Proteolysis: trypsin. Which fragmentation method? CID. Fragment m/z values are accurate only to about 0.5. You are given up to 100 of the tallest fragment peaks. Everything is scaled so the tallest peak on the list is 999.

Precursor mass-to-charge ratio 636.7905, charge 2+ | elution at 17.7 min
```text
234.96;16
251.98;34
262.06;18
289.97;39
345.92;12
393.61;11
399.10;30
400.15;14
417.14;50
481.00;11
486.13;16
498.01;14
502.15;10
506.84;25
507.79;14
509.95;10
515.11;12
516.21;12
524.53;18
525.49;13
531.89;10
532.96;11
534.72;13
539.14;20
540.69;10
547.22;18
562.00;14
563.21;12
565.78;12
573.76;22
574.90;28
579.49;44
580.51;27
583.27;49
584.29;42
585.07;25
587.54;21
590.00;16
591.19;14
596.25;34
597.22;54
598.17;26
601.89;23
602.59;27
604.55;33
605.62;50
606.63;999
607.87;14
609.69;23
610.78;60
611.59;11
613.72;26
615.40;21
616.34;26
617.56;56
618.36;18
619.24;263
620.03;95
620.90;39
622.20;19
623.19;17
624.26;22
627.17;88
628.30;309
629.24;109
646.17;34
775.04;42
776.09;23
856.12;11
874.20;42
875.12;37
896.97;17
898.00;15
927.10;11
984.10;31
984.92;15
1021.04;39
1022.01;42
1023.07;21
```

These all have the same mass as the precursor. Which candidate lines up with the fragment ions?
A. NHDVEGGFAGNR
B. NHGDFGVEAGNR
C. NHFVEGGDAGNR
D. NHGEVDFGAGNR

The answer is C, NHFVEGGDAGNR.

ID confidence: very high, 99%
Interpreted peaks: [(251.98, "b(2)+"), (417.14, "y(4)+"), (627.17, "b(5)+"), (646.17, "y(7)+"), (874.20, "y(9)+")]